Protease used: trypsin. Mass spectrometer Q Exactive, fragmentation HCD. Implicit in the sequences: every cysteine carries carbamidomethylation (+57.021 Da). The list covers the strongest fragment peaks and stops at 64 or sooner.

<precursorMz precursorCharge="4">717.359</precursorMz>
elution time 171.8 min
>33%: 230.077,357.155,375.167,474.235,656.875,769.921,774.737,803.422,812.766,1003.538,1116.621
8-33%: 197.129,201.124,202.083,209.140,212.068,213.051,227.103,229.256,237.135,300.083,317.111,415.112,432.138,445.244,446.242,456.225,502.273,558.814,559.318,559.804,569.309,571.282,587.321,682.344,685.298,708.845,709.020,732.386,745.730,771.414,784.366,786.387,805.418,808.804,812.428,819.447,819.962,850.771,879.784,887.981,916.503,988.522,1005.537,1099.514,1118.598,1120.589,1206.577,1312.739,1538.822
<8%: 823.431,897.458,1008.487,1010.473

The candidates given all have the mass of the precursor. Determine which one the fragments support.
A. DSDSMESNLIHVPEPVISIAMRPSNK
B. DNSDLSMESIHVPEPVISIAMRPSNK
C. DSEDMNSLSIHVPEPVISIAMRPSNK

Pick B, DNSDLSMESIHVPEPVISIAMRPSNK. Match counts for b and y ions: 14 for A, 22 for B and 14 for C.

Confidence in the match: very strong
Marked peaks: 197.129 [int VP], 201.124 [int LS], 202.083 [a2], 209.140 [int HV-CO], 212.068 [b2-H2O], 213.051 [b2-NH3], 227.103 [int PE], 230.077 [b2], 237.135 [int HV], 300.083 [b3-NH3], 317.111 [b3], 415.112 [b4-NH3], 432.138 [b4], 445.244 [y4], 502.273 [y9^2], 558.814 [y10^2], 656.875 [y12^2], 732.386 [y6], 745.730 [y20^3], 769.921 [y14^2], 774.737 [y21^3], 786.387 [y7-NH3], 803.422 [y7], 812.428 [y22^3], 812.766 [y22^3 iso1], 819.447 [y15^2], 850.771 [y23^3], 879.784 [y24^3], 887.981 [y16^2], 916.503 [y8], 1003.538 [y9], 1116.621 [y10], 1312.739 [y12], 1538.822 [y14]